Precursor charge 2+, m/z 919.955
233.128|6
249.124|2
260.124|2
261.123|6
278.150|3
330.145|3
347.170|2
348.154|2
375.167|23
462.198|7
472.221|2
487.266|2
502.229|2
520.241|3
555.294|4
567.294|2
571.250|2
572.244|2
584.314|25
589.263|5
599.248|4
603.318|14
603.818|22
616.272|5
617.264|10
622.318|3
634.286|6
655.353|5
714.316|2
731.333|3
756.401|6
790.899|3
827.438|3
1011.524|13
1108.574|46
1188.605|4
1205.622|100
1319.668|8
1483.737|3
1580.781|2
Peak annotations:
mz,ion
487.266,y4
584.314,y5 +P
655.353,y6 +A
756.401,y7 +T
827.438,y8 +A
1011.524,y10 +PS
1108.574,y11 +P
1205.622,y12 +P
603.318,y12^2
1319.668,y13 +N
260.124,b3 +TAS
520.241,b5 +PY
634.286,b6 +N
731.333,b7 +P
567.294,y5-17
1188.605,y12-17
502.229,b5-18
616.272,b6-18
617.264,b6-17
714.316,b7-17
233.128,int PY-28
261.123,int PY
330.145,int SPY-18
348.154,int SPY
375.167,int PYN
462.198,int SPYN
472.221,int PYNP
Best hit: TASPYNPPPSATAPPTNR
Probability correct: 99%
Calculated mass: 1837.8959 Da; Explained intensity: 84%; Bond coverage: 10 of 17; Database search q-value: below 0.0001; Source protein: Protein transport protein SEC31 (SMACR_06728, A0A8S8ZL78); Residues: 1008-1025; Organism: Sordaria macrospora

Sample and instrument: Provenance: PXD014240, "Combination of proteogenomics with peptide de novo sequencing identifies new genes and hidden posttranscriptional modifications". Organism of origin: Sordaria macrospora. Conditions of this sample: strain: R19027 (wild type); genotype: wild type; genome: PRJNA391581; material: mycelium; time: 7 days; medium: BMM liquid medium; method: trypsin digestion, pH 8. Proteolysis: trypsin.